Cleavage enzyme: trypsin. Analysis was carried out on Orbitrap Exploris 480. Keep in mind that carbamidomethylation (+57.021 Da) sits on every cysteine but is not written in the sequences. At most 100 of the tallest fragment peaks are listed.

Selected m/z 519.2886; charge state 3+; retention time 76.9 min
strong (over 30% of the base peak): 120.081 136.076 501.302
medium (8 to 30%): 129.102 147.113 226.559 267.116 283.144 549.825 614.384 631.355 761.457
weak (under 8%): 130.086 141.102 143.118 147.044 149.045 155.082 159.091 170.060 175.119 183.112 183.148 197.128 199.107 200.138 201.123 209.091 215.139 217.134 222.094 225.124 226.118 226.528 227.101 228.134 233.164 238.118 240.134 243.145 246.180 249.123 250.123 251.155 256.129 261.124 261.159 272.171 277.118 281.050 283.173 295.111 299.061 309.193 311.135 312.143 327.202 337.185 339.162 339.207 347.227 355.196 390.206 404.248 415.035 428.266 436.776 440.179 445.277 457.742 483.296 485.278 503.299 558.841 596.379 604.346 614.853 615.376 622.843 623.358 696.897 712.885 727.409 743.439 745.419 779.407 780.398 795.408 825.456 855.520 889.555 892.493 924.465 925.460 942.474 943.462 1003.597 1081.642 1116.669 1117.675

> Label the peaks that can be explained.
147.113: y1 +K; 246.180: y2 +V; 347.227: y3 +T; 404.248: y4 +G; 501.302: y5 +P; 251.155: y5++; 614.384: y6 +L; 761.457: y7 +F; 889.555: y8 +K; 445.277: y8++; 1003.597: y9 +N; 1116.669: y10 +L; 558.841: y10++; 623.358: y11++ +E; 696.897: y12++ +F; 311.135: b2 +YF; 440.179: b3 +E; 795.408: b6 +LNK; 942.474: b7 +F; 129.102: y1-H2O; 130.086: y1-NH3; 483.296: y5-H2O; 596.379: y6-H2O; 743.439: y7-H2O; 614.853: y11-NH3++; 924.465: b7-H2O; 925.460: b7-NH3; 283.144: a2; 155.082: int PG; 183.112: int TV-H2O; 200.138: int LN-CO; 201.123: int TV; 228.134: int LN; 233.164: int FL-CO; 238.118: int PGT-H2O; 243.145: int NK; 249.123: int FE-CO; 256.129: int PGT; 261.159: int FL; 277.118: int FE; 355.196: int PGTV; 503.299: int LNKF; 120.081: Imm-F; 136.076: Imm-Y

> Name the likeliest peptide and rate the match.
YFELNKFLPGTVK
How sure: confident, 99%